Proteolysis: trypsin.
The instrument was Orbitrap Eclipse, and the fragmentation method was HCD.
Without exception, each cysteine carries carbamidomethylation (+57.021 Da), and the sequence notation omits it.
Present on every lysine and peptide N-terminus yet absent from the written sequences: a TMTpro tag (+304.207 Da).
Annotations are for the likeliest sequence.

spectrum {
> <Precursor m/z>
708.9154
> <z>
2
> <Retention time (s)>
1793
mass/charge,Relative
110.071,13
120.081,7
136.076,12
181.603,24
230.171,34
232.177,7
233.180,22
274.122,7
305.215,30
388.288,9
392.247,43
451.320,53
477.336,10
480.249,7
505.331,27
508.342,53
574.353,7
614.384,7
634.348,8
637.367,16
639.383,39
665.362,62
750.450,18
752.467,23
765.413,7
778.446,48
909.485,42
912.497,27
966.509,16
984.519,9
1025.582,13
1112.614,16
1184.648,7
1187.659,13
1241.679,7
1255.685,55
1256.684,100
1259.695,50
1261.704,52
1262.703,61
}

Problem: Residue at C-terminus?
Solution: The residue is lysine (K).

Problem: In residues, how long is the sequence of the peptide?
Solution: Residues: 7.

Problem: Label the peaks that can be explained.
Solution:
b3+: 665.36
y2+: 508.34
y1+: 451.32
b4+: 778.45
b1+: 392.25
b5+: 909.49
y3+: 639.38
tag ion: 305.22
b2+: 505.33
y5+: 912.50
y4+: 752.47
a4+: 750.45
a3+: 637.37
b6+: 966.51
y6+: 1025.58
a2+: 477.34
int. LC: 274.12

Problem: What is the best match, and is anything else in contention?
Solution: SLCLMGK
Probability correct: 99%

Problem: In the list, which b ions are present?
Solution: b1, b2, b3, b4, b5 and b6.

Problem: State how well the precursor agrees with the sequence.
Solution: Expected m/z 708.9136; deviation +2.6 ppm.